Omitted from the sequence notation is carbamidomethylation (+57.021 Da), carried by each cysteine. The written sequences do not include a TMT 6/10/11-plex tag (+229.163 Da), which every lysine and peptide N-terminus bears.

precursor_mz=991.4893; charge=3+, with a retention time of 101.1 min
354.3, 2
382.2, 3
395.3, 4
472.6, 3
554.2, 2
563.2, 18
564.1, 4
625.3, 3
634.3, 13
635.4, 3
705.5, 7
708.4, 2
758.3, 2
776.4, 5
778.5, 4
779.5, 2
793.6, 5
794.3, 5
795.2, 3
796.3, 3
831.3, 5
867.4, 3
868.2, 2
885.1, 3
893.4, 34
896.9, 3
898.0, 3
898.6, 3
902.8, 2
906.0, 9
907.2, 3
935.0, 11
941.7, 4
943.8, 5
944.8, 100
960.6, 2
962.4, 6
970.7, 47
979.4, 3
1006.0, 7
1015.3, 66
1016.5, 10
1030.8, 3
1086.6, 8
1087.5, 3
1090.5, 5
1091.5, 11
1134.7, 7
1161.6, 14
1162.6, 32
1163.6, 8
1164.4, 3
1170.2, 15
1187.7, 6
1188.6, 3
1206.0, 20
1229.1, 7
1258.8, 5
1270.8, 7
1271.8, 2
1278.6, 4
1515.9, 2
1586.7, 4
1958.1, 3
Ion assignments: 395.3 y4; 563.2 y6; 564.1 y6 iso1; 634.3 y7; 635.4 y7 iso1; 705.5 y8; 793.6 y18++; 893.4 b14++; 906.0 y20++; 935.0 b15-H2O++; 941.7 y21++; 944.8 y11; 962.4 b6; 970.7 b16-H2O++; 979.4 b16++; 1015.3 b17++ or y12; 1086.6 y13; 1087.5 y13 iso1; 1091.5 b7; 1162.6 b8; 1163.6 b8 iso1; 1170.2 b21++; 1187.7 y14; 1188.6 y14 iso1; 1206.0 b22++; 1258.8 y15; 1515.9 b11; 1586.7 b12; 1958.1 b16
Rank 1: Q[Deamidated]MATNWEAPQQAQATAAPAAAAPAPAAH - fairly high; or QMATN[Deamidated]WEAPQQAQATAAPAAAAPAPAAH - very low
The fragments leave the site open.
Monoisotopic mass: 2971.4449 Da
Precursor error: +0.4 ppm
Cleavages seen: 15 of 27
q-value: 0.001
Measured neutral mass: 2971.446 Da
Order not shown by the fragments: Q1-W6, P9-Q10, P18-A20, P23-A24, P25-H28

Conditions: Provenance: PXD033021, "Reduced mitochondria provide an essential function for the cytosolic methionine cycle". The origin of the sample is Paratrimastix pyriformis. Conditions of this sample: material: cells; tmt channels: differential centrifugation subcellular fractions (LOPIT). The protease used was trypsin. Fragmentation: CID; instrument: Orbitrap Fusion. Fragment masses are of low resolution, good to about 0.5 m/z.